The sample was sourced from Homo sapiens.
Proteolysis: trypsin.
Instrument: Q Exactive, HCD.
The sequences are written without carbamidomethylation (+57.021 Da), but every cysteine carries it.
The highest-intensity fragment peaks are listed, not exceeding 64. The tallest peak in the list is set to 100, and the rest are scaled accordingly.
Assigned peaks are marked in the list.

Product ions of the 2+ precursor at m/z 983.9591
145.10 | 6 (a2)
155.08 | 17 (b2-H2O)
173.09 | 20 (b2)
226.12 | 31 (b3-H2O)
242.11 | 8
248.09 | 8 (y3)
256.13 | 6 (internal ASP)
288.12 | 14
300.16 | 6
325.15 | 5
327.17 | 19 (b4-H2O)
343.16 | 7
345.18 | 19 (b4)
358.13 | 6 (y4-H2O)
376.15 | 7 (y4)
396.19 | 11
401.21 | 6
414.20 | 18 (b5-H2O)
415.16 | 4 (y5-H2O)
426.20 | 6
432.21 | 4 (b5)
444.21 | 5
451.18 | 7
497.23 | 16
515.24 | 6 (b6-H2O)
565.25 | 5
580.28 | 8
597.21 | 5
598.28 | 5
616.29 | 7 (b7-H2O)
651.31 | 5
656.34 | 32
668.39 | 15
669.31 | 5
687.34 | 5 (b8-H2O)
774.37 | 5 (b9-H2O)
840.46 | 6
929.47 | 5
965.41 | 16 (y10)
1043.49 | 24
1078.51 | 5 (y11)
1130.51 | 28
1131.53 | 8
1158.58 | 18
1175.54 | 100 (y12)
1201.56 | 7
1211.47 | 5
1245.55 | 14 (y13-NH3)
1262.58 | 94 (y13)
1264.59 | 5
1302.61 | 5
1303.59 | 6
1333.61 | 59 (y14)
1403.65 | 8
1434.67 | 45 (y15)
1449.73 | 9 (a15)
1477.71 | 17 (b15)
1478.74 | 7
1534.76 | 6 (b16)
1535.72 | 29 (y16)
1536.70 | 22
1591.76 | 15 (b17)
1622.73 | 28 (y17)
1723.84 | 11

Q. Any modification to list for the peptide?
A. Negative.

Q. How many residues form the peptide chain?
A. 21 amino acid residues.

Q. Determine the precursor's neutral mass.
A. Computed: 1965.904 Da. Method: (m/z − 1.00728) × 2.

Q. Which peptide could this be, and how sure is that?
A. ATATSTTASPLRDGFGGQDGG, 99%

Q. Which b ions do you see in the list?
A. b2, b4, b5, b15, b16 and b17.

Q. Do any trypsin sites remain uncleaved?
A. 1, namely after R12.

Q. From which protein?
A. Prolyl hydroxylase EGLN2 (EGLN2, Q96KS0), residues 66 to 86.